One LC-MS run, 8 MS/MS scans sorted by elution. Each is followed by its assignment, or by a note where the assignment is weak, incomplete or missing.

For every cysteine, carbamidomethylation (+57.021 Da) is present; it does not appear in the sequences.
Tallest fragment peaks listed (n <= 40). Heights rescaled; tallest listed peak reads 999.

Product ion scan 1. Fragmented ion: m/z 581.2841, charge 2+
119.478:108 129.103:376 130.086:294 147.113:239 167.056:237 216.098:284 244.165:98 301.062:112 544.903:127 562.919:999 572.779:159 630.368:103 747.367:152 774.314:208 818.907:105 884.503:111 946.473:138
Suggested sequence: TNAQHAELQK, carrying a sodium ion in place of a proton (+21.982 Da) at an undetermined site
Chance of being right: 0.40
Alternatives: other - 0.60
Peak annotations: y1-H2O = 129.103, y1-NH3 = 130.086, b2 = 216.098, y1 = 147.113, b7 = 774.314, y8 = 946.473

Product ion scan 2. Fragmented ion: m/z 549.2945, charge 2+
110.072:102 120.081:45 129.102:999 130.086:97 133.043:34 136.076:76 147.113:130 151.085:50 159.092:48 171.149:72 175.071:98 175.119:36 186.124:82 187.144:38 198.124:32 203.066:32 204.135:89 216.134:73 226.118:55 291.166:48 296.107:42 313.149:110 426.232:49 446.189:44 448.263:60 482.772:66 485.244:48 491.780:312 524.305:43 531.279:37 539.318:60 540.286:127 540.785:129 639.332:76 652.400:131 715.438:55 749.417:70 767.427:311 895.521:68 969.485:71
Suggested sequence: no peptide assigned

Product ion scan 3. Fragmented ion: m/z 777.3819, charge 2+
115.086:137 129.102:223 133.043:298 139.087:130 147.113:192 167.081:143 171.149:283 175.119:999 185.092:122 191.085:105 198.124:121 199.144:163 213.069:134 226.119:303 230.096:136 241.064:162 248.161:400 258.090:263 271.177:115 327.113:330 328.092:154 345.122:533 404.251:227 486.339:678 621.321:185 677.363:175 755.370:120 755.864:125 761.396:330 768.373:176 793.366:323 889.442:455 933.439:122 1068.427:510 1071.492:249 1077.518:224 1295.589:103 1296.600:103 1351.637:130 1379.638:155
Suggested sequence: no peptide assigned

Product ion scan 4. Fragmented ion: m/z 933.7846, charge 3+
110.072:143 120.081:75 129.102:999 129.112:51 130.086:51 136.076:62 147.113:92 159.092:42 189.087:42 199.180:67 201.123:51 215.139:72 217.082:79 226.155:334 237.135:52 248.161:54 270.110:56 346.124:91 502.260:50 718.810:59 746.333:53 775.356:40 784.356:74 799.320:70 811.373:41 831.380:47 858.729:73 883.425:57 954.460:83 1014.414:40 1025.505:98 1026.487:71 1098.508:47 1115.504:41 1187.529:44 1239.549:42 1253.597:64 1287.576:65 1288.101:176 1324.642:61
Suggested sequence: PKPDGLSEHYDVHADIAAVCQTFTK
Chance of being right: 0.90
Matched intensity: 65%
Peak annotations: y1-H2O = 129.102, b2 = 226.155, immonium H = 110.072, y9 = 1025.505, y1 = 147.113, y8 = 954.460, immonium F = 120.081, y6 = 784.356, y23+++ = 858.729, y23++ = 1287.576, y11 = 1253.597, immonium Y = 136.076, y12 = 1324.642, y7 = 883.425, y2 = 248.161, y1-NH3 = 130.086, b15++ = 831.380, b11 = 1239.549

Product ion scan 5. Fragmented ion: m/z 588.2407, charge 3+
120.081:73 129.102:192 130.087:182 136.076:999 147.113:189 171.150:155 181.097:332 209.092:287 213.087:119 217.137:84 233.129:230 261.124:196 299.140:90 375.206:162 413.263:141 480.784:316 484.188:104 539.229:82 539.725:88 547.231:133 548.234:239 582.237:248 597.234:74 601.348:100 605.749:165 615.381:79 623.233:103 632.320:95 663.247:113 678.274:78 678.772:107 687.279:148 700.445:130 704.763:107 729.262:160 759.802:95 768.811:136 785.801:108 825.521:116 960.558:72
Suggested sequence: EPYYDYAGAFQCLK with a calcium ion in place of two protons (+37.947 Da); the site is not settled
Chance of being right: 0.40
Alternatives: other - 0.60
Peak annotations: immonium Y = 136.076, b2-H2O = 209.092, precursor-H2O+++ = 582.237, internal PY-CO = 233.129, internal PY = 261.124, y1-H2O = 129.102, y1 = 147.113, y1-NH3 = 130.087, y10++ = 605.749, y11++ = 687.279, y12++ = 768.811, y11-NH3++ = 678.772, y12-H2O++ = 759.802, y11-H2O++ = 678.274, y10-NH3++ = 597.234, immonium F = 120.081

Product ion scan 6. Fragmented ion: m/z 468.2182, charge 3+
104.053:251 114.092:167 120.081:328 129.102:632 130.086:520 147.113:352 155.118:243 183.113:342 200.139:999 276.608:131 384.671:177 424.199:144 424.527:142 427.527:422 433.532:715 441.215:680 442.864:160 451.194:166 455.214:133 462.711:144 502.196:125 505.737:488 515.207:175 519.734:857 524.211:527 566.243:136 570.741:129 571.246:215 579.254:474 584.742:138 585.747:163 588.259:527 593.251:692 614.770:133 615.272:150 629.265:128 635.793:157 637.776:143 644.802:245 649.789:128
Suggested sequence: NLGTQLMLEMSK, carrying a calcium ion in place of two protons (+37.947 Da) at an undetermined site
Chance of being right: 0.25
Alternatives: other - 0.75
Peak annotations: a2 = 200.139, y1-H2O = 129.102, y10++ = 588.259, y1-NH3 = 130.086, y10-H2O++ = 579.254, y1 = 147.113, immonium M = 104.053, y11++ = 644.802, y11-H2O++ = 635.793

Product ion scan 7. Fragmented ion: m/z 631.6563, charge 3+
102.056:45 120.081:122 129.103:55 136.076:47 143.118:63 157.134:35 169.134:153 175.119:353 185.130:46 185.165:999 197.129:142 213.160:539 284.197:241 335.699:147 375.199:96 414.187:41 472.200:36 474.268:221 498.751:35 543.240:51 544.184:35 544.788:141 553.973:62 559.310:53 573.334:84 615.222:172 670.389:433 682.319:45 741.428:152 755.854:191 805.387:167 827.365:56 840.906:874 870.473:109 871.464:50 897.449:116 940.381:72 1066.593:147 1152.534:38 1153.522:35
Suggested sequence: VLAVFCDPVEAPVVAER plus a sodium ion in place of a proton (+21.982 Da), site not determined
Chance of being right: 0.90
Peak annotations: a2 = 185.165, y15++ = 840.906, b2 = 213.160, y6 = 670.389, y1 = 175.119, b3 = 284.197, y4 = 474.268, y13++ = 755.854, y14++ = 805.387, internal PV-CO = 169.134, y7 = 741.428, y6++ = 335.699, y10 = 1066.593, internal PV = 197.129, immonium F = 120.081, y16++ = 897.449, y8 = 870.473, y3 = 375.199, y5 = 573.334, internal LA = 185.130, immonium E = 102.056, y12++ = 682.319, b10 = 1152.534, internal VFCD(na) = 544.184, internal LA-CO = 157.134

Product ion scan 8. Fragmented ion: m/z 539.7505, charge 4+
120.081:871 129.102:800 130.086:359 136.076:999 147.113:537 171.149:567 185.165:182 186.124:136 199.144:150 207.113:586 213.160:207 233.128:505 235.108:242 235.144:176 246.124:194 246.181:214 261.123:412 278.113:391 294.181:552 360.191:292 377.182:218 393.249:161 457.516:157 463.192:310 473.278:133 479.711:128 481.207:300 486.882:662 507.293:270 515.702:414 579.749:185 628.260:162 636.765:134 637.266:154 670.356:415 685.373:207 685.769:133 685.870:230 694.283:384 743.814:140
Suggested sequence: SFLFGPNNDKNDVYNVFK and a potassium ion in place of a proton (+37.956 Da), position not fixed by the fragments
Chance of being right: 0.90
Peak annotations: immonium Y = 136.076, immonium F = 120.081, y1-H2O = 129.102, a2 = 207.113, y2 = 294.181, y1 = 147.113, y5 = 670.356, internal YN = 278.113, b12++ = 694.283, y1-NH3 = 130.086, y4 = 507.293, b2 = 235.108, internal VYN = 377.182, b10++ = 579.749, b11-NH3++ = 628.260, y3 = 393.249, b13++ = 743.814, b12-NH3++ = 685.769

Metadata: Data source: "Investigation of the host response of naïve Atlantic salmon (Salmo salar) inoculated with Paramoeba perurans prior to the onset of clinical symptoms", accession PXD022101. The sample under study is from Salmo salar. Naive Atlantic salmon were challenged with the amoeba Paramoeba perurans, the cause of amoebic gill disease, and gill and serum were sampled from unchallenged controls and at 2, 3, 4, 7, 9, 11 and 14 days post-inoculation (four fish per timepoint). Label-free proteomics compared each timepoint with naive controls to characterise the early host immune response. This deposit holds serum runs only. Sample conditions: material: blood serum. Enzyme: trypsin. The instrument was Q Exactive, and the fragmentation method was HCD.